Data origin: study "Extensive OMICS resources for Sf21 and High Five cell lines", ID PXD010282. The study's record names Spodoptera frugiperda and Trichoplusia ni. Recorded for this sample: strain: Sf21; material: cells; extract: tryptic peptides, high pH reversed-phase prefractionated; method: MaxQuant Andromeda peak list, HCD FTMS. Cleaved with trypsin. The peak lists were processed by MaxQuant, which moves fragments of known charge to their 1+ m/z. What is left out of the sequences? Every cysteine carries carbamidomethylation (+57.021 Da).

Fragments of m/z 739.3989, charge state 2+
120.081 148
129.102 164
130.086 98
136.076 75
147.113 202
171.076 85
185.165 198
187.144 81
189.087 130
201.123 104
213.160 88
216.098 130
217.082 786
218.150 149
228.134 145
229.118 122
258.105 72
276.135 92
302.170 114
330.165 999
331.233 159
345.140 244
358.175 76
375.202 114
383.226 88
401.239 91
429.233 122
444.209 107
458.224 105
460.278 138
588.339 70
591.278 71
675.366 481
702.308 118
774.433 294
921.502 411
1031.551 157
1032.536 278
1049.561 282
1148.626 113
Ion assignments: 120.081 = imm(F) | 129.102 = y(1)-H2O | 130.086 = y(1)-NH3 | 147.113 = y(1) | 185.165 = int LV-CO | 189.087 = a(2) | 201.123 = y(2)-NH3 | 213.160 = int LV | 216.098 = int SQ | 217.082 = b(2) | 218.150 = y(2) | 228.134 = int VQ | 229.118 = int DL | 276.135 = int QF | 302.170 = a(3) | 330.165 = b(3) | 331.233 = y(3) | 345.140 = int SQE | 375.202 = int VQF | 401.239 = a(4) | 429.233 = b(4) | 444.209 = int VSQE | 458.224 = int SQEL | 460.278 = y(4) | 588.339 = y(5) | 675.366 = y(6) | 774.433 = y(7) | 921.502 = y(8) | 1031.551 = y(9)-H2O | 1032.536 = y(9)-NH3 | 1049.561 = y(9) | 1148.626 = y(10)
ID: TDLVQFVSQELAK [0.99]
Formula: C66H108N16O22 | Theoretical neutral mass: 1476.7824 Da | Precursor mass error: +0.6 ppm | Explained intensity: 91% | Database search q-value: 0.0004 | Measured neutral mass: 1476.783 Da